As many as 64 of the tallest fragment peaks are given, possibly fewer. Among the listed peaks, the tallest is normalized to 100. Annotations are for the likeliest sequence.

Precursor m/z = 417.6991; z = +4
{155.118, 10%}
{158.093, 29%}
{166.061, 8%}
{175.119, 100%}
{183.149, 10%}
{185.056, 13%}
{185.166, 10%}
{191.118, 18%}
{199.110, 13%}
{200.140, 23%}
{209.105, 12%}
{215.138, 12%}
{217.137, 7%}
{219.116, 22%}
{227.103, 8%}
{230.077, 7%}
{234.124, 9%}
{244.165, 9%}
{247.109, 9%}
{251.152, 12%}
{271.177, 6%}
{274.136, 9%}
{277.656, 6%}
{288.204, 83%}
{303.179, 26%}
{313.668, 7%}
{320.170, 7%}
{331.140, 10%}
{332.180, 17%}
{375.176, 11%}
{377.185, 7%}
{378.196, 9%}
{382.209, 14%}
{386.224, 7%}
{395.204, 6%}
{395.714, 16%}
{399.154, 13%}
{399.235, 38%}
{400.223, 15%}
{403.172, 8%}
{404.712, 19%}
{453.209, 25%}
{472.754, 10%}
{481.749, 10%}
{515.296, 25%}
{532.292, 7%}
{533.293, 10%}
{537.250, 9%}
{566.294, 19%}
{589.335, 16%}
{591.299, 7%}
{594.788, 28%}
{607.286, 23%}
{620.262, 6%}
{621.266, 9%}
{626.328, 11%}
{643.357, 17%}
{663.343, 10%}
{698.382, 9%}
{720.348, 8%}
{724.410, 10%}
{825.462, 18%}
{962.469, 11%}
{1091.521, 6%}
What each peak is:
mz,ion
244.165,y2 +PK
515.296,y4 +DR
643.357,y5 +Q
395.714,y6²⁺ +F
962.469,y8 +GD
1091.521,y9 +E
594.788,y10²⁺ +P
230.077,b2 +DN
626.328,y5-NH3
313.668,y5-NH3²⁺
537.250,y9-H2O²⁺
Proposed sequence: DNLHPEGDFQDRPK
Certainty: good
PTMs: none
Chemical formula: C71H106N22O25
Theoretical neutral mass: 1666.7699 Da
Error: -1.6 ppm
Matched intensity: 15%
Cleavages seen: 8 of 13

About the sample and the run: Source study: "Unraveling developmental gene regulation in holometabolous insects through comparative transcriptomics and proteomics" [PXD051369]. Organism: Bombyx mori. Conditions of this sample: material: whole animal; time: pupa, day 3 post-pupation; stage: pupa. Cleavage enzyme: trypsin. Instrument: Orbitrap Exploris 480; fragmentation: HCD.